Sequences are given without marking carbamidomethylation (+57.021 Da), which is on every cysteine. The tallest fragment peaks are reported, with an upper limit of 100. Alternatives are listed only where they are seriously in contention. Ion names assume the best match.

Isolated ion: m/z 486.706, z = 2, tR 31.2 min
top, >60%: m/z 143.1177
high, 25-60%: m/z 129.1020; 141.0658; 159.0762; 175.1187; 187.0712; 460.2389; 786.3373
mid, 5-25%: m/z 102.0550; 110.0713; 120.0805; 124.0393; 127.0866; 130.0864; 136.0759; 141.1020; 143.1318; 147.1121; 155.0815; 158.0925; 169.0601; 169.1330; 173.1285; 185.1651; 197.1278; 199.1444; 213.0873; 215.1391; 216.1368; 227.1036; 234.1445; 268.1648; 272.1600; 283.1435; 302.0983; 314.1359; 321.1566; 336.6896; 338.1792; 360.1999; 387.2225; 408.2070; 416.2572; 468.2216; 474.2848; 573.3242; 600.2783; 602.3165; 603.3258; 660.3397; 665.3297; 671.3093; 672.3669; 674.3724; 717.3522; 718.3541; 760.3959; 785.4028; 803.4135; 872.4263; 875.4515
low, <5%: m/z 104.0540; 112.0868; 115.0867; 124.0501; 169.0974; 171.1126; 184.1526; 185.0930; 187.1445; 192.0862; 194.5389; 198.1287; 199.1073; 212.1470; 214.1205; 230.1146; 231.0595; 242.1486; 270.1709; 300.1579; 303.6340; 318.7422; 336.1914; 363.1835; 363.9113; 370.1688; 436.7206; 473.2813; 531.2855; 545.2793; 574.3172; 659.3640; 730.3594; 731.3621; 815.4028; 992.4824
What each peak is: immonium E = 102.0550, immonium R-NH3 = 112.0868, immonium F = 120.0805, immonium Y = 136.0759, y1-NH3 = 158.0925, a2 = 159.0762, b2-H2O = 169.0601, y1 = 175.1187, b2 = 187.0712, b3 = 302.0983, y2-NH3 = 321.1566, y2 = 338.1792, y3-NH3 = 468.2216, y4 = 600.2783, y5 = 671.3093, y6 = 786.3373
Top hit: GEDADFYR (99%)
Calculated monoisotopic mass: 971.3985 Da; Matched intensity: 29%; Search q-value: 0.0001; From protein: Acyl-CoA dehydrogenase (Rmet_1852, Q1LM95); Residues: 573-580; Organism: Cupriavidus metallidurans; Neutral mass: 971.397 Da; Order not shown by the fragments: G1-E2, D5-F6

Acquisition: The sample analysed here came from Cupriavidus metallidurans CH34. Sample details: medium: Tris-buffered mineral salt medium with sodium gluconate. Cleavage enzyme: trypsin. MS/MS on Orbitrap Exploris 480, fragmentation by HCD.